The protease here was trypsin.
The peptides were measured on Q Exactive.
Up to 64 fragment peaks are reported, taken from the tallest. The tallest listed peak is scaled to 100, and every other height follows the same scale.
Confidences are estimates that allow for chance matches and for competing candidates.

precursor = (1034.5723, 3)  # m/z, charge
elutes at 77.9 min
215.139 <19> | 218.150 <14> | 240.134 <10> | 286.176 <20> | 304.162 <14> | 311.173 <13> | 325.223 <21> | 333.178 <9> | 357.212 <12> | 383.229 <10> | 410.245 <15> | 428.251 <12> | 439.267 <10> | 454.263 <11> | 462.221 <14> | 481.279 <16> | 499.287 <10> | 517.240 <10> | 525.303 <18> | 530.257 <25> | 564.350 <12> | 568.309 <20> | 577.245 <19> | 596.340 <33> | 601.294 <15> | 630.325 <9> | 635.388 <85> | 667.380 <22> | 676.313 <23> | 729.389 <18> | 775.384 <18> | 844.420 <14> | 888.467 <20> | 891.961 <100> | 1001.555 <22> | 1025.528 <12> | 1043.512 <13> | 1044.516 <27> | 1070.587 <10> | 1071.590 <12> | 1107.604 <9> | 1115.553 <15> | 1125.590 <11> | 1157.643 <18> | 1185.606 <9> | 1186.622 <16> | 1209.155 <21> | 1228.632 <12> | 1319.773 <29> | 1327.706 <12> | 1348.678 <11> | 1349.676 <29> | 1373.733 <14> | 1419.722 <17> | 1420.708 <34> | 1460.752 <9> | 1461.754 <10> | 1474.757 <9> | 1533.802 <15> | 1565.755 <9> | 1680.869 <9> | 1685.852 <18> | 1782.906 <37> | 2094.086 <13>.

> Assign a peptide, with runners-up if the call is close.
TLAAAASVPVKPAAAPPQSSEGVLLVVDEDAK
Confidence in the match: high

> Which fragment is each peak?
215.139 (b2) | 218.150 (y2) | 240.134 (internal PAA) | 286.176 (b3) | 311.173 (internal PAAA) | 325.223 (internal PVK) | 333.178 (y3) | 357.212 (b4) | 383.229 (internal SVPV) | 410.245 (b5-H2O) | 428.251 (b5) | 462.221 (y4) | 481.279 (b6-H2O) | 499.287 (b6) | 564.350 (internal PVKPAA) | 568.309 (b7-H2O) | 577.245 (y5) | 667.380 (b8-H2O) | 676.313 (y6) | 775.384 (y7) | 888.467 (y8) | 891.961 (y17++) | 1001.555 (y9) | 1107.604 (b24++) | 1157.643 (y11) | 1209.155 (y24++) | 1319.773 (b15) | 1373.733 (y13) | 1460.752 (y14) | 1461.754 (y14 M+1) | 1685.852 (y16) | 1782.906 (y17)

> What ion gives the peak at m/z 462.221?
Ion y4 is the peak at m/z 462.221: the last 4 residues (EDAK), charge 1+.